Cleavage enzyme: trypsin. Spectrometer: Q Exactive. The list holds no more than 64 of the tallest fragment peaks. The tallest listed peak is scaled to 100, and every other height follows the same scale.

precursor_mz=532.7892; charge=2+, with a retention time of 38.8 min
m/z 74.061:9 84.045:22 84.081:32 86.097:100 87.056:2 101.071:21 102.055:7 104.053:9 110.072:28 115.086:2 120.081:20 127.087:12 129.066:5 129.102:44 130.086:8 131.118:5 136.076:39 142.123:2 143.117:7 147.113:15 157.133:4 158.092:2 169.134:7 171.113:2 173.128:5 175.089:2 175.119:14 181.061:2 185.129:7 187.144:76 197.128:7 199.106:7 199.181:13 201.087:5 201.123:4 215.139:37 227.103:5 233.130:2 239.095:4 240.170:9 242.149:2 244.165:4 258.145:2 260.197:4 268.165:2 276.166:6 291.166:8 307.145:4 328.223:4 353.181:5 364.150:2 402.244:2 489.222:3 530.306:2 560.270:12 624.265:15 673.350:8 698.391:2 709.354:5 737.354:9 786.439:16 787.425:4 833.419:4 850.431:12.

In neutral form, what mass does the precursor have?
Subtract 1.00728 from the m/z and multiply the result by 2: 1063.564 Da.

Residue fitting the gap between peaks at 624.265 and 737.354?
The spacing of 113.089 matches leucine or isoleucine (L/I), whose residue mass is 113.084.

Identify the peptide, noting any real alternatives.
TILIAM[Oxidation]DGSK, 98%

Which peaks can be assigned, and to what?
74.061 a1; 84.081 imm K-NH3; 86.097 imm L/I; 104.053 imm M; 129.102 y1-H2O; 130.086 y1-NH3; 147.113 y1; 157.133 internal IA-CO; 185.129 internal IA; 187.144 a2; 197.128 b2-H2O; 215.139 b2; 291.166 y3; 328.223 b3; 560.270 y6-CH4SO; 624.265 y6; 673.350 y7-CH4SO; 737.354 y7; 786.439 y8-CH4SO; 850.431 y8